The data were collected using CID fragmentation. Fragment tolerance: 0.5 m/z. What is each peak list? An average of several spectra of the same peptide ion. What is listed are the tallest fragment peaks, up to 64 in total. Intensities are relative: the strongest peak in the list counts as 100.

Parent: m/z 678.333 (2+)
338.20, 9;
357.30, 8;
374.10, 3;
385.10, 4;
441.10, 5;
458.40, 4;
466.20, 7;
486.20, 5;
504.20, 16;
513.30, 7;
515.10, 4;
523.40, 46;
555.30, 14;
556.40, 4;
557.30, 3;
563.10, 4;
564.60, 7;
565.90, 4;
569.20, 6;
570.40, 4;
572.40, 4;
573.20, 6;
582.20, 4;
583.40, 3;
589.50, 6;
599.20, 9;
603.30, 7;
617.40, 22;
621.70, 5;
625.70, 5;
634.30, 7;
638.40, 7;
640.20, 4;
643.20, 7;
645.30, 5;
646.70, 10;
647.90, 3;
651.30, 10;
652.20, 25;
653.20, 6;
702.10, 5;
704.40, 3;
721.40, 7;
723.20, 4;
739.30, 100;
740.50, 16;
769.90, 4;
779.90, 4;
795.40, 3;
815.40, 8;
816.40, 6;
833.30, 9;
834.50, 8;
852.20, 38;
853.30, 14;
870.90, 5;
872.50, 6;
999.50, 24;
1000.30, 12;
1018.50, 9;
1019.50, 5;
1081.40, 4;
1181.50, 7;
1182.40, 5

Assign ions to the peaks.
ion	m/z
y2	338.20
b3	357.30
y3	466.20
b4-H2O	486.20
b4	504.20
y4	523.40
y9-H2O 2+	555.30
b5-H2O	599.20
b5	617.40
y5-H2O	634.30
y5	652.20
y5 isotope	653.20
b6	704.40
y6-H2O	721.40
y6	739.30
b7-H2O	815.40
b7	833.30
y7	852.20
y7 isotope	853.30
b8-H2O	872.50
y8	999.50
b9	1018.50
b9 isotope	1019.50
b10	1181.50
b10 isotope	1182.40

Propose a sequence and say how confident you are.
LDQFLSEGQYR (high, 99%)

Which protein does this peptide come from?
Alpha-mannosidase (ams1, Q9UT61), residues 24 to 34.

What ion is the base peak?
What appears at m/z 739.30 is y6, namely the last 6 residues (SEGQYR), charge 1+.

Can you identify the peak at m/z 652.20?
The m/z 652.20 peak is y5, meaning the last 5 residues (EGQYR), charge 1+.

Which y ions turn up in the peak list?
y2, y3, y4, y5, y6, y7 and y8.